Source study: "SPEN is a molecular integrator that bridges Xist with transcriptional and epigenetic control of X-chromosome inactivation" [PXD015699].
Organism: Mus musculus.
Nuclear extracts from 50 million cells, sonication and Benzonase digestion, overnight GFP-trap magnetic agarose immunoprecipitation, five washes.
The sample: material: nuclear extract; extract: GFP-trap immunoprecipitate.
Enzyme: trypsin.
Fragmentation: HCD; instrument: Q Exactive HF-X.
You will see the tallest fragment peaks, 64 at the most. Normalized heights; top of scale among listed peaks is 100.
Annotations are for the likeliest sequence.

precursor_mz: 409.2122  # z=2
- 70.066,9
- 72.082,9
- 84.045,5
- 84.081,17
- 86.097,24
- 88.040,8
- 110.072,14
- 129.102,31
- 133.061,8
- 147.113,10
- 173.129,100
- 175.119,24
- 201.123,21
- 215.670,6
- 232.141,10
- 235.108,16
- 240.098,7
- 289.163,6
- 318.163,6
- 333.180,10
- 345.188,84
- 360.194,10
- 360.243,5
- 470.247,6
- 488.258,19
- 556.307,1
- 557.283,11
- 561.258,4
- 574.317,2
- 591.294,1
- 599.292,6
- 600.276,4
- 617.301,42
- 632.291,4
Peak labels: a2+ = 173.13 | y5+ = 617.30 | y1+ = 175.12 | imm(L/I) = 86.10 | b2+ = 201.12 | y4+ = 488.26 | y5-H2O+ = 599.29 | y2+ = 289.16 | y4-H2O+ = 470.25 | imm(E-H2O) = 84.05 | y5-NH3+ = 600.28
Interpretation: SLEQANR (0.99)
Modifications: none
Chemical formula: C32H56N12O13
Calculated mass: 816.4090 Da
Precursor mass error: +1.1 ppm
Matched intensity: 48%
Bonds covered: 4 of 6
Source protein: Transcription factor E3 (Tfe3, Q64092)
Position in protein: 414-420
Protein's organism: Mus musculus
Neutral mass: 816.410 Da
Order taken from the database: S1-L2, Q4-A5